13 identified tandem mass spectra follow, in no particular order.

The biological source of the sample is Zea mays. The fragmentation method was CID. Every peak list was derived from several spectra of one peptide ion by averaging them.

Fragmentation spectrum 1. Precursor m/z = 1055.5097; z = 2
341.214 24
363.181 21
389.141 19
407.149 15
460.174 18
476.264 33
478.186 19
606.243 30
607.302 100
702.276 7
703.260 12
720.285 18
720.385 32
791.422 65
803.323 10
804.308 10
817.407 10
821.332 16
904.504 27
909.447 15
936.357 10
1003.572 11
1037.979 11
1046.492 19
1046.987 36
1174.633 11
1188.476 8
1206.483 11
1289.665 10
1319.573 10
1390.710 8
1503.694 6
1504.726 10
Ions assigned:
  363.181 y3 +DTK
  476.264 y4 +L
  607.302 y5 +M
  720.385 y6 +I
  791.422 y7 +A
  904.504 y8 +I
  1003.572 y9 +V
  1174.633 y11 +GN
  1289.665 y12 +D
  1390.710 y13 +T
  909.447 y17++
  407.149 b3 +EYN
  478.186 b4 +A
  606.243 b5 +Q
  720.285 b6 +N
  821.332 b7 +T
  936.357 b8 +D
  1206.483 b11 +GNV
  1319.573 b12 +I
  1503.694 b14 +AI
  389.141 b3-H2O
  460.174 b4-H2O
  702.276 b6-H2O
  703.260 b6-NH3
  803.323 b7-H2O
  804.308 b7-NH3
  1188.476 b11-H2O
  1046.492 precursor-H2O++
  1046.987 precursor-NH3++
Best hit: EYNAQNTDGNVIAIMLDTK
Assignment confidence: almost certain
Monoisotopic mass: 2109.0048 Da
Residues the ladder does not order: E1-Y2, G9-N10, D17-K19

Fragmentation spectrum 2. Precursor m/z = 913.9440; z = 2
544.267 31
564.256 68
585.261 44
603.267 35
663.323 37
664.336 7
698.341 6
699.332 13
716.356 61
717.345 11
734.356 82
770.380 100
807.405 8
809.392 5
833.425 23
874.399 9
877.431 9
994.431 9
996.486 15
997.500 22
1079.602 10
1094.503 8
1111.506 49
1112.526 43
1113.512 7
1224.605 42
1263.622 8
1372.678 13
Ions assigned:
  564.256 y6
  663.323 y7 +V
  734.356 y8 +A
  833.425 y9 +V
  996.486 y10 +Y
  1111.506 y11 +D
  1224.605 y12 +I
  770.380 y15++ +PAF
  603.267 b6
  716.356 b7 +I
  994.431 b9 +DY
  1263.622 b12 +VAV
  717.345 y8-NH3
  1094.503 y11-NH3
  585.261 b6-H2O
  698.341 b7-H2O
  544.267 int PAFID
  664.336 y7 iso1
  1112.526 y11 iso1
  1113.512 y11 iso2
Best hit: GTEPAFIDYVAVN(deam)GTGSK
Assignment confidence: highly likely
Monoisotopic mass: 1825.8734 Da
Residues the ladder does not order: G1-E3, P4-F6, N13-K18

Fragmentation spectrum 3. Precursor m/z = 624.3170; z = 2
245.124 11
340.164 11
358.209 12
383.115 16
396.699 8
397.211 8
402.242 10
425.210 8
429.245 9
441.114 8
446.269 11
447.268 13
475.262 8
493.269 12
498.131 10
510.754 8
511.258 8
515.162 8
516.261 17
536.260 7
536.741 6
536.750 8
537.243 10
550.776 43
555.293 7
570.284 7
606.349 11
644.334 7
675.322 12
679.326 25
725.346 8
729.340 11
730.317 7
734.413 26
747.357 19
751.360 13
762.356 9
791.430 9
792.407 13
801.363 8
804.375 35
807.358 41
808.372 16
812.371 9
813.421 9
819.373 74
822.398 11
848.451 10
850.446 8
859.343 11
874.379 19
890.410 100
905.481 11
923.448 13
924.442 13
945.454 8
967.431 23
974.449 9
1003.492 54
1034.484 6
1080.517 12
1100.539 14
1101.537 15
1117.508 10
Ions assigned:
  675.322 y6
  762.356 y7 +S
  819.373 y8 +G
  890.410 y9 +A
  1003.492 y10 +I
  1100.539 y11 +P
  550.776 y11++
  245.124 b2 +FP
  358.209 b3 +I
  429.245 b4 +A
  644.334 b7 +GSA
  874.379 b9 +DD
  801.363 y8-H2O
  555.293 b6-H2O
  1101.537 y11 iso1
Best hit: FPIAGSADDVQK
Assignment confidence: almost certain
Monoisotopic mass: 1246.6194 Da
Residues the ladder does not order: V10-K12

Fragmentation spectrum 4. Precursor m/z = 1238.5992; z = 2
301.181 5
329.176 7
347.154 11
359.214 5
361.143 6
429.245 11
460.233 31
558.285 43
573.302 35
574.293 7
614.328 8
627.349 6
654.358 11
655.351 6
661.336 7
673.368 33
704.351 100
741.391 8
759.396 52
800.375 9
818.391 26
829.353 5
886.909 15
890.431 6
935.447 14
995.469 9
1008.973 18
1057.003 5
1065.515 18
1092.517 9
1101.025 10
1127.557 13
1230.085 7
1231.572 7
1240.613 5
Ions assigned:
  347.154 y4
  704.351 y7 +PFL
  818.391 y8 +N
  329.176 b4
  573.302 b6 +ML
  759.396 b8 +VS
  800.375 y8-H2O
  654.358 b7-H2O
  741.391 b8-H2O
  301.181 a4
  1230.085 precursor-NH3++
  429.245 int PFLA
  558.285 int PFLAE
  655.351 b7-H2O iso1
Best hit: GTAVMLVSPTDGTDEIANPFLAEGA
Assignment confidence: highly likely
Monoisotopic mass: 2475.1839 Da
Residues the ladder does not order: G1-V4, M5-L6, V7-S8, P9-A17, P19-L21, A22-A25

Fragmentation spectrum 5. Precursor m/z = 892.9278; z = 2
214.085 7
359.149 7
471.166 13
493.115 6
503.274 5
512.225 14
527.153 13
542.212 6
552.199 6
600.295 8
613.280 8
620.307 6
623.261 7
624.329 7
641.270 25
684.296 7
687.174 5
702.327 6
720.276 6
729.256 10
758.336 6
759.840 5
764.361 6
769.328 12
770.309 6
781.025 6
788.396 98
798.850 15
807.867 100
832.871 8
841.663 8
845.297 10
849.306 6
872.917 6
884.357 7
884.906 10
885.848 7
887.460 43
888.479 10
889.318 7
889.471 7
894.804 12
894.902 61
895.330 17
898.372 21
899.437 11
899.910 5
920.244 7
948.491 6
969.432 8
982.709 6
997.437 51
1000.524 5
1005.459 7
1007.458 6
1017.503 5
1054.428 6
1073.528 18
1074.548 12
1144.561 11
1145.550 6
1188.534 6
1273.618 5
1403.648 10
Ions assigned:
  620.307 y5
  788.396 y7 +PA
  887.460 y8 +V
  1073.528 y10 +GE
  1144.561 y11 +A
  1273.618 y12 +E
  807.867 y15++ +PDE
  512.225 b5
  641.270 b6 +E
  769.328 b8 +AG
  898.372 b9 +E
  997.437 b10 +V
  798.850 y15-H2O++
  623.261 b6-H2O
  613.280 a6
  969.432 a10
  471.166 int PDEE
  1074.548 y10 iso1
  1145.550 y11 iso1
Best hit: GLPDEEAGEVPASC(cam)VVR
Assignment confidence: almost certain
Monoisotopic mass: 1783.8411 Da
Residues the ladder does not order: G1-L2, P3-E5, P11-A12, S13-R17

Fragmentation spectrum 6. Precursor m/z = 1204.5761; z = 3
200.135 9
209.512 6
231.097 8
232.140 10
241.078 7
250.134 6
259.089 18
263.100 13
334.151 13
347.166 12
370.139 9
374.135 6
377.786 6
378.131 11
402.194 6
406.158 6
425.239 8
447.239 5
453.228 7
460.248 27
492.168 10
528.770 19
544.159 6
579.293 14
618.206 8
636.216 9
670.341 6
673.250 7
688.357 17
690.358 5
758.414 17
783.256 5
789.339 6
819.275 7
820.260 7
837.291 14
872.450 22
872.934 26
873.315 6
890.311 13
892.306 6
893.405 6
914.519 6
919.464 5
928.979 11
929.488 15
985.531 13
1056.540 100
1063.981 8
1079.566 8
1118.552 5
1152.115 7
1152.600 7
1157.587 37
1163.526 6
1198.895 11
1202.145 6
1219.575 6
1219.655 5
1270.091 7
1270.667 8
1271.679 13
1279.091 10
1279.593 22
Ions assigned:
  232.140 y2 +GR
  347.166 y3 +D
  460.248 y4 +L
  758.414 y7 +ANI
  872.450 y8 +N
  1056.540 y10 +PS
  528.770 y10++
  1157.587 y11 +T
  579.293 y11++
  1270.667 y12 +L
  928.979 y17++
  985.531 y18++ +L
  1152.115 y20++ +FW
  1118.552 y30+++
  259.089 b2 +EE
  406.158 b3 +F
  636.216 b5 +DD
  837.291 b7 +NS
  670.341 y6-NH3
  241.078 b2-H2O
  618.206 b5-H2O
  819.275 b7-H2O
  820.260 b7-NH3
  890.311 b8-H2O
  1219.575 b21-NH3++
  1270.091 b22-NH3++
  231.097 a2
  1198.895 precursor-NH3+++
  263.100 int FD
  334.151 int FW
  378.131 int FDD
  402.194 int SSQV
  447.239 int FWL
  492.168 int FDDN
  929.488 y17++ iso1
  1152.600 y20++ iso1
  1271.679 y12 iso1
Best hit: EEFDDNSASSQVFWLLKESELTPSNANILDGR
Assignment confidence: highly likely
Monoisotopic mass: 3610.7064 Da
Residues the ladder does not order: N6-S7, A8-V12, F13-W14, L16-E20, P23-S24, A26-I28, G31-R32

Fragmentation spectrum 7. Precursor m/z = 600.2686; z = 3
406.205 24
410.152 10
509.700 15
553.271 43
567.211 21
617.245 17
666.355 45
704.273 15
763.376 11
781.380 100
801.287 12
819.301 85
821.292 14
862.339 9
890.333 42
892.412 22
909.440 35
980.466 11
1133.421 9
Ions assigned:
  406.205 y3 +MQK
  553.271 y4 +F
  666.355 y5 +L
  781.380 y6 +D
  909.440 y7 +Q
  980.466 y8 +A
  617.245 b6
  704.273 b7 +S
  819.301 b8 +D
  410.152 b8++
  890.333 b9 +A
  509.700 b10++ +Q
  1133.421 b11 +D
  567.211 b11++
  763.376 y6-H2O
  892.412 y7-NH3
  801.287 b8-H2O
  862.339 a9
Best hit: GNDKDSSDAQDLFMQK
Assignment confidence: almost certain
Monoisotopic mass: 1797.7839 Da
Residues the ladder does not order: G1-S6, M14-K16

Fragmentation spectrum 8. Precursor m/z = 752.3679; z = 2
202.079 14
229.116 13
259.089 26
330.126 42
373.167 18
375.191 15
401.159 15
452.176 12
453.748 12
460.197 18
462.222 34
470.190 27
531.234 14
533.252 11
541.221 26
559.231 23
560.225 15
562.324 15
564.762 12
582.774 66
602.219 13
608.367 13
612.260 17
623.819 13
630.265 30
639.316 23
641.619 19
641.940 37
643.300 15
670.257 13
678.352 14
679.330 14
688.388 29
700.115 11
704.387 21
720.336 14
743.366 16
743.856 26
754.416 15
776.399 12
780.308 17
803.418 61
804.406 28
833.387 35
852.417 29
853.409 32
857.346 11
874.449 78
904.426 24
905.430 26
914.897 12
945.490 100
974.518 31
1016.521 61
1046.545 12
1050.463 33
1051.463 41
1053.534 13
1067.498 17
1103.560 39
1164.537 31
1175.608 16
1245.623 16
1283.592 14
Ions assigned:
  375.191 y3 +EAR
  462.222 y4 +S
  688.388 y6 +LL
  803.418 y7 +D
  874.449 y8 +A
  945.490 y9 +A
  1016.521 y10 +A
  1103.560 y11 +S
  1245.623 y13 +AA
  259.089 b2 +EE
  330.126 b3 +A
  401.159 b4 +A
  559.231 b6 +SA
  630.265 b7 +A
  679.330 y14-NH3++
  470.190 b5-H2O
  541.221 b6-H2O
  612.260 b7-H2O
  373.167 a4
  531.234 a6
  743.366 precursor-H2O++
  743.856 precursor-NH3++
  229.116 int DL
  560.225 b6 iso1
Best hit: EEAASAAADLLSEAR
Assignment confidence: almost certain
Monoisotopic mass: 1502.7213 Da
Residues the ladder does not order: E13-R15

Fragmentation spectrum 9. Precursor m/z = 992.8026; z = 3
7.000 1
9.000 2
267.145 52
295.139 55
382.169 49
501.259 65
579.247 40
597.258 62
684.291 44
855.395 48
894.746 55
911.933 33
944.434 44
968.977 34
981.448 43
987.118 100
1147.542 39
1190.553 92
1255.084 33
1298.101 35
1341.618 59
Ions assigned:
  501.259 y4
  855.395 y14++
  911.933 y15++ +I
  1190.553 y20++
  1298.101 y22++ +SQ
  1341.618 y23++ +S
  894.746 y23+++
  295.139 b2 +FF
  382.169 b3 +S
  597.258 b5 +SQ
  684.291 b6 +S
  579.247 b5-H2O
  267.145 a2
  987.118 precursor-NH3+++
Best hit: FFSSQSNNELISLDEYVENMKPEQK
Assignment confidence: highly likely
Monoisotopic mass: 2975.3859 Da
Residues the ladder does not order: S4-Q5, N7-L10, S12-K21, P22-K25

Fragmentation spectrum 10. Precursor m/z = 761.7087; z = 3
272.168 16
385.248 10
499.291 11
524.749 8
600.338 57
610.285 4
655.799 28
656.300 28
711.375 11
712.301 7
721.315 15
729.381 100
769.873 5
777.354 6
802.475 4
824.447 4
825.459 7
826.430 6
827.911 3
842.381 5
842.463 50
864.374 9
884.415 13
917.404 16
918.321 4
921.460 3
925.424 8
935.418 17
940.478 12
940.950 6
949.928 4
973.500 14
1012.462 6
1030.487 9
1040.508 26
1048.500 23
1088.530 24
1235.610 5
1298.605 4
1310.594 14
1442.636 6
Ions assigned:
  272.168 y2 +PR
  385.248 y3 +I
  499.291 y4 +N
  600.338 y5 +T
  729.381 y6 +E
  842.463 y7 +L
  973.500 y8 +M
  1088.530 y9 +D
  1235.610 y10 +F
  777.354 b6
  864.374 b7 +S
  935.418 b8 +A
  1048.500 b9 +I
  524.749 b9++
  1310.594 b11 +FD
  655.799 b11++
  721.315 b12++ +M
  842.381 b14++ +LE
  949.928 b16++ +TN
  711.375 y6-H2O
  824.447 y7-H2O
  917.404 b8-H2O
  1030.487 b9-H2O
  712.301 b12-H2O++
  656.300 b11++ iso1
Best hit: EALYHYSAIFDMLETNIPR
Assignment confidence: almost certain
Monoisotopic mass: 2282.1042 Da
Residues the ladder does not order: E1-Y6, P18-R19

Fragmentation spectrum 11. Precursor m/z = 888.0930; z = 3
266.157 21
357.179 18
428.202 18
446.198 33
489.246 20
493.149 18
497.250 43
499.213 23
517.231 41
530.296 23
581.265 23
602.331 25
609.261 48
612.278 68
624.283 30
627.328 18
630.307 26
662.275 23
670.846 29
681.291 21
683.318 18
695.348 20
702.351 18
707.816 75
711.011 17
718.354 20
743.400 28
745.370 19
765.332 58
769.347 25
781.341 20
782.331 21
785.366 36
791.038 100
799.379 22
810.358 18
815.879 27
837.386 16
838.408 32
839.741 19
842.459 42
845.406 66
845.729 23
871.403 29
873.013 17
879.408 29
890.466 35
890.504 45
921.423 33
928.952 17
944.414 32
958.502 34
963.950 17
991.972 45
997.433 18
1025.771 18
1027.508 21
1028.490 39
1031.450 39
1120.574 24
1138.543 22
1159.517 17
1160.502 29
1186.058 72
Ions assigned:
  497.250 y5
  612.278 y6 +N(deam)
  683.318 y7 +A
  944.414 y9 +FN
  1031.450 y10 +S
  1159.517 y12 +GA
  707.816 y15++ +PAS
  765.332 y16++ +D
  871.403 y18++ +LV
  991.972 y21++ +GAL
  1027.508 y22++ +A
  1186.058 y25++ +PGY
  791.038 y25+++
  845.406 y26+++ +Y
  446.198 b5
  609.261 b6 +Y
  921.423 b10
  662.275 b7-H2O
  581.265 a6
  517.231 int PGYAGA
  845.729 y26+++ iso1
Best hit: GAYPGYAGALLVDPASGASFNAN(deam)GAHGR
Assignment confidence: highly likely
Monoisotopic mass: 2661.2572 Da
Residues the ladder does not order: G1-A2, P4-G5, G8-L10, L11-V12, P14-S16, G17-A18, F20-N21, G24-R28

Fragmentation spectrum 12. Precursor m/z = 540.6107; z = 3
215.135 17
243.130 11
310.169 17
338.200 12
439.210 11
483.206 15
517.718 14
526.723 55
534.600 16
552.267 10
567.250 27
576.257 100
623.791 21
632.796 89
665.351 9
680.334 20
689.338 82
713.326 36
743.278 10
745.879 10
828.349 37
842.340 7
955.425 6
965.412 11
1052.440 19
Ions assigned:
  310.169 y2 +YK
  439.210 y3 +E
  713.326 y5 +HH
  828.349 y6 +N(deam)
  965.412 y7 +H
  483.206 y7++
  1052.440 y8 +S
  526.723 y8++
  632.796 y10++ +LV
  689.338 y11++ +L
  745.879 y12++ +L
  243.130 b2 +EL
  517.718 y8-H2O++
  567.250 y9-H2O++
  623.791 y10-H2O++
  680.334 y11-H2O++
  338.200 b3-H2O
  215.135 a2
  534.600 precursor-H2O+++
Best hit: ELLLVSHN(deam)HHEYK
Assignment confidence: almost certain
Monoisotopic mass: 1618.8104 Da
Residues the ladder does not order: L4-V5, Y12-K13

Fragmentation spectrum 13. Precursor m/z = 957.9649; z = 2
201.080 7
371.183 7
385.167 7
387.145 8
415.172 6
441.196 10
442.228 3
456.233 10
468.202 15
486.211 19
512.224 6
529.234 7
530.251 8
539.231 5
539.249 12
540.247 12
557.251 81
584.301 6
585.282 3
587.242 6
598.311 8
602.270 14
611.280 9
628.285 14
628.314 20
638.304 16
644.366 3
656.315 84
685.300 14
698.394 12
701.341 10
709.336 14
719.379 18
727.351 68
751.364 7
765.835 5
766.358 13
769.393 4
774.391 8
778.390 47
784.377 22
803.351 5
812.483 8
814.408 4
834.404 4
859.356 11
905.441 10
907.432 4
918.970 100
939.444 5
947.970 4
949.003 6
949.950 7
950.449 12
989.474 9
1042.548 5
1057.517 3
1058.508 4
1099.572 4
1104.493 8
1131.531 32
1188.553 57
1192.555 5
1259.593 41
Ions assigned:
  719.379 y7
  834.404 y8 +D
  905.441 y9 +A
  1131.531 y11 +PE
  1188.553 y12 +G
  1259.593 y13 +A
  201.080 b2 +EA
  415.172 b4 +VD
  486.211 b5 +A
  557.251 b6 +A
  656.315 b7 +V
  727.351 b8 +A
  784.377 b9 +G
  468.202 b5-H2O
  539.249 b6-H2O
  638.304 b7-H2O
  709.336 b8-H2O
  766.358 b9-H2O
  628.314 a7
  387.145 int EADA
Best hit: EAVDAAVAGPEADAMLASAR
Assignment confidence: almost certain
Monoisotopic mass: 1913.9153 Da
Residues the ladder does not order: E1-A2, V3-D4, P10-E11, A14-R20